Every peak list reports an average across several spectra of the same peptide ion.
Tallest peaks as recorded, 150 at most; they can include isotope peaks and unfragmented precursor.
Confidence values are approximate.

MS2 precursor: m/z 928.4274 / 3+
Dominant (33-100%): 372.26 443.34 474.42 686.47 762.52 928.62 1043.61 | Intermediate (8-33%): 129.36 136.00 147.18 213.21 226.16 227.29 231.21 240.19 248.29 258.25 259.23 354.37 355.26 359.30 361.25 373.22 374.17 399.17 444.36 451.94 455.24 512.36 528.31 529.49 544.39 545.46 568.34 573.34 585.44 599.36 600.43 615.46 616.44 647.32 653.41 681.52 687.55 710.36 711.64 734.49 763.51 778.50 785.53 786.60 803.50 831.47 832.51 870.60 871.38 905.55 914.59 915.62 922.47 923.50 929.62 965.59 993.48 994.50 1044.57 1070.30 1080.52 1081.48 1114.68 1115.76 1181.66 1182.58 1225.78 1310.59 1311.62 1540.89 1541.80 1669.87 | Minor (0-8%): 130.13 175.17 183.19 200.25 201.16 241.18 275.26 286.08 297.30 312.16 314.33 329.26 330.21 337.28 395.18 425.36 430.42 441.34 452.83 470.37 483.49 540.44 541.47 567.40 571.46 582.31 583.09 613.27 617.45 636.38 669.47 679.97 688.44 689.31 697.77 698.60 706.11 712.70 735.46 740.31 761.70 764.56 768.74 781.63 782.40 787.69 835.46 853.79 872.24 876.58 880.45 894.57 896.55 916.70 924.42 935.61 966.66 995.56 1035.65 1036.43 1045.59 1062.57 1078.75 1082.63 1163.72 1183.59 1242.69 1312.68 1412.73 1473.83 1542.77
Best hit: RELEAYC[Carbamidomethyl]ASTETEQ[Deamidated]AEEVAATAPQK (very strong, 99%)
Modified residues: carbamidomethylation on C7 and deamidation on Q14 | Elemental formula: C115H183N31O47S | Monoisotopic mass: 2782.2603 Da | Backbone bonds with an ion: 20 of 24
Fragment ions: imm Y at 136.00 | y1 at 147.18 | b3^2 at 200.25 | a2 or y2-17 at 258.25 | y2 at 275.26 | y3-17 at 355.26 | y3 at 372.26 | y3 iso1 at 373.22 | b3 at 399.17 | y4-18 at 425.36 | y4 at 443.34 | y4 iso1 at 444.36 | b4 at 528.31 | y5 at 544.39 | b5 at 599.36 | y6 at 615.46 | y6 iso1 at 616.44 | y7-17 at 669.47 | y7 at 686.47 | a6 at 734.49 | b6 at 762.52 | b6 iso1 at 763.51 | y8 at 785.53 | b14^2 at 835.46 | y9 at 914.59 | y9 iso1 at 915.62 | b7 at 922.47 | b7 iso1 at 923.50 | b16^2 at 935.61 | b8 at 993.48 | y10 at 1043.61 | y10 iso1 at 1044.57 | b9-18 at 1062.57 | b9 at 1080.52 | y11 at 1114.68 | b10 at 1181.66 | b11 at 1310.59 | y14 at 1473.83 | b14 at 1669.87

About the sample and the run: Species of origin: Zea mays. Fragmented by HCD. Low-resolution MS/MS; allow 0.5 m/z on fragment masses.